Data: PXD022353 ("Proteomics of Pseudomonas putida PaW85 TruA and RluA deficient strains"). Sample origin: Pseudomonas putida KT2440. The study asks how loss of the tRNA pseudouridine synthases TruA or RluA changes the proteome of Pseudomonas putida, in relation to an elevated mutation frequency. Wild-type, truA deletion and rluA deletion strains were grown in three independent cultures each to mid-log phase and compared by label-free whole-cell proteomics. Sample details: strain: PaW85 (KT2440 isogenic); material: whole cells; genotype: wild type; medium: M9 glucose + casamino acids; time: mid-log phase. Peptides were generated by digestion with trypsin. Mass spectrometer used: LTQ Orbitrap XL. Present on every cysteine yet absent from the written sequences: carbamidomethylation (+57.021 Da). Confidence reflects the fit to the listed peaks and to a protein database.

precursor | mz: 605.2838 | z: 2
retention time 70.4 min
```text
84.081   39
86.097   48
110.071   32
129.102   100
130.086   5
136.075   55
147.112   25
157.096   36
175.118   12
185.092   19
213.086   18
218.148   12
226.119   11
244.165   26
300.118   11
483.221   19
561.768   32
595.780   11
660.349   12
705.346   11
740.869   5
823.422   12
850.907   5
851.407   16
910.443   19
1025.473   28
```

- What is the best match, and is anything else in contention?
  * SPDSYELSSPK (confidence 99%)

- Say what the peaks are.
  84.08 immonium K-NH3, 86.10 immonium L/I, 129.10 y_1-H2O, 130.09 y_1-NH3, 136.08 immonium Y, 147.11 y_1, 157.10 a_2, 185.09 b_2, 213.09 internal PD, 244.17 y_2, 300.12 b_3, 561.77 y_10²⁺, 660.35 y_6, 823.42 y_7, 910.44 y_8, 1025.47 y_9